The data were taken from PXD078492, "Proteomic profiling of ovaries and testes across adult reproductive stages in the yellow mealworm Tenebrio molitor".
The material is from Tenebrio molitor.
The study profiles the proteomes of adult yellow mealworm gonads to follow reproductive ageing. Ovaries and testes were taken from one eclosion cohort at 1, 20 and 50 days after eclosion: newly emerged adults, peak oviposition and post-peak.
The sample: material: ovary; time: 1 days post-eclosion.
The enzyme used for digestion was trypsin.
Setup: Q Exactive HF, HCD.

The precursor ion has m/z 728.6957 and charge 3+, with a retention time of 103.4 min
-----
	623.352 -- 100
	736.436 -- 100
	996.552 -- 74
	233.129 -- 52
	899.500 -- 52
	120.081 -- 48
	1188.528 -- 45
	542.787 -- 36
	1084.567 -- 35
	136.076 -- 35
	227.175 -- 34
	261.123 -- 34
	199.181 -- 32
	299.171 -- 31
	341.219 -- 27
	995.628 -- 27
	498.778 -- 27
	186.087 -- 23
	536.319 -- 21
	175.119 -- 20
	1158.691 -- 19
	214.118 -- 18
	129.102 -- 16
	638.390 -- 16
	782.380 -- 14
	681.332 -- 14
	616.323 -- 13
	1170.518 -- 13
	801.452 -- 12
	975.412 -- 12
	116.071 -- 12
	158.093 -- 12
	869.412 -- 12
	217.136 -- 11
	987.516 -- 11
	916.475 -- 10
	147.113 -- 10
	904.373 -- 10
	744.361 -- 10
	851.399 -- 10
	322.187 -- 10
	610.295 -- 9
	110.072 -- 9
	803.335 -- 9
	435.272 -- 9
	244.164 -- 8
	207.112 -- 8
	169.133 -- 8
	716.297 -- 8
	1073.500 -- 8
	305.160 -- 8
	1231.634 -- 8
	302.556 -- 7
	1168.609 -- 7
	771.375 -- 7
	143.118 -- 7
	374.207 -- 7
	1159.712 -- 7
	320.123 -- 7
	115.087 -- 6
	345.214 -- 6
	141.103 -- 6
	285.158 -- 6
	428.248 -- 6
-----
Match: GGVATSHATSFGDPYLSTLFR - 99%
Modifications: none; Chemical formula: C98H146N26O31; Calculated mass: 2183.0647 Da; Precursor error: +0.2 ppm; Share of listed intensity explained: 61%; Backbone bonds with an ion: 16 of 20; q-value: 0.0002; Protein: Fibronectin type-III domain-containing protein (GEV33_000403, A0A8J6LH00); Residues: 1509-1529; Species: Tenebrio molitor
Peak annotations: 110.072 H immonium, 120.081 F immonium, 136.076 Y immonium, 158.093 y1-17, 175.119 y1, 214.118 b3, 233.129 int. PY-28, 261.123 int. PY, 285.158 b4, 305.160 y2-17, 320.123 int. FGD, 322.187 y2, 374.207 int. PYL, 435.272 y3, 498.778 y8(2+), 536.319 y4, 610.295 b7, 623.352 y5, 681.332 b8, 736.436 y6, 782.380 b9, 851.399 b10-18, 869.412 b10, 899.500 y7, 996.552 y8, 1073.500 b12, 1168.609 y10, 1170.518 b13-18, 1188.528 b13